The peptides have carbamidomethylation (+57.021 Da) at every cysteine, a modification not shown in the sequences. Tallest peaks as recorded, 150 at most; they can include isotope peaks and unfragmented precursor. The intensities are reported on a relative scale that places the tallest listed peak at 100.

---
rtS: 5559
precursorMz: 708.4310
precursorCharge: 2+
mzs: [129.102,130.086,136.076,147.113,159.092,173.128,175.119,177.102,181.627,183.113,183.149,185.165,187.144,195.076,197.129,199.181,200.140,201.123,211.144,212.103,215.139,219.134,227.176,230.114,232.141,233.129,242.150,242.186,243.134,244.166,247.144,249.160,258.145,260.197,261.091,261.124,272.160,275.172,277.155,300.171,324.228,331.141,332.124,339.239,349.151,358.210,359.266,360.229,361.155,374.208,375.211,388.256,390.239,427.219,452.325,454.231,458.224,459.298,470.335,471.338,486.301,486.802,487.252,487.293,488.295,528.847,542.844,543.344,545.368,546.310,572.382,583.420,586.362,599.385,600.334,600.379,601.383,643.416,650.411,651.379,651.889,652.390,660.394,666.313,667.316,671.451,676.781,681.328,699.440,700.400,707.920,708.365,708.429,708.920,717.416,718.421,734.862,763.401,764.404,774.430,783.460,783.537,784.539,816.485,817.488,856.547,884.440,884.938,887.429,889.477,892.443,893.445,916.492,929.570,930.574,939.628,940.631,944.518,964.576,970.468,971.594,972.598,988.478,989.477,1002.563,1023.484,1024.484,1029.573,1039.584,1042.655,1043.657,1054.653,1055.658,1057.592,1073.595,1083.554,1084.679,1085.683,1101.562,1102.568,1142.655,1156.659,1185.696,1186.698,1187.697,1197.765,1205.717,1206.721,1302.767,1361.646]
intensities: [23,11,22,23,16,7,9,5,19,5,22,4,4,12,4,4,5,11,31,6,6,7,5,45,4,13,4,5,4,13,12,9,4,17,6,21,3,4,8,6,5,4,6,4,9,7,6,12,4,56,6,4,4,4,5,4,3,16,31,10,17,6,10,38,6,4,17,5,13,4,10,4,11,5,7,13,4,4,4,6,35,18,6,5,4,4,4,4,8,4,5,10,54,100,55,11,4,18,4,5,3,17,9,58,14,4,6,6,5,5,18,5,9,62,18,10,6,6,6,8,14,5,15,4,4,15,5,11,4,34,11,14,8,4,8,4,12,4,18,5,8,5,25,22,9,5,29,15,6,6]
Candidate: LPYLLVGDSVVLK
ID confidence: near certain
PTMs: none
Elemental formula: C68H114N14O18
Error: +2.7 ppm
Backbone bonds with an ion: 11 of 12
Observed mass: 1414.847 Da
Peak assignments:
ion	m/z
y1 +K	147.11
y2 +L	260.20
y3 +V	359.27
y5 +SV	545.37
y6 +D	660.39
y7 +G	717.42
y8 +V	816.49
y9 +L	929.57
y10 +L	1042.66
y11 +Y	1205.72
y12 +P	1302.77
y12 2+	651.89
b2 +LP	211.14
b3 +Y	374.21
b4 +L	487.29
b5 +L	600.38
b6 +V	699.44
b10	1057.59
b11 +V	1156.66
y1-H2O	129.10
y1-NH3	130.09
y2-H2O	242.19
b10-H2O	1039.58
a2	183.15
a4	459.30
a5	572.38
a6	671.45
p 2+	708.43
internal LL-CO	199.18
internal LL	227.18
internal PY-CO	233.13
internal YL-CO	249.16
internal PY	261.12
internal YL	277.16
internal YLL	390.24
internal PYLLV	586.36
imm. Y	136.08
b3 13C	375.21
b4 13C	488.30
b5 13C	601.38
y12 2+ 13C	652.39
y7 13C	718.42
y8 13C	817.49
y9 13C	930.57
y10 13C	1043.66
y11 13C	1206.72
Apparently also in the isolation window: TQMDGVSLLPILK [z=2] - b2 230.11, b3 361.16, y4 470.34, y5 583.42, y7 783.54, y9 939.63, y10 1054.65, y11 1185.70

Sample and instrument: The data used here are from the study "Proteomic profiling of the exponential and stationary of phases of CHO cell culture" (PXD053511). This one is from Cricetulus griseus. A non-antibody-producing CHO-K1GS cell line was grown in shake flasks to compare the proteome of exponential and stationary growth phases. Cells were harvested at 96 h (exponential, n = 4 flasks) and at 168 h (stationary, n = 4 flasks) after seeding. Proteolysis was carried out with trypsin. Tandem mass spectra were obtained on Orbitrap Eclipse by means of HCD fragmentation.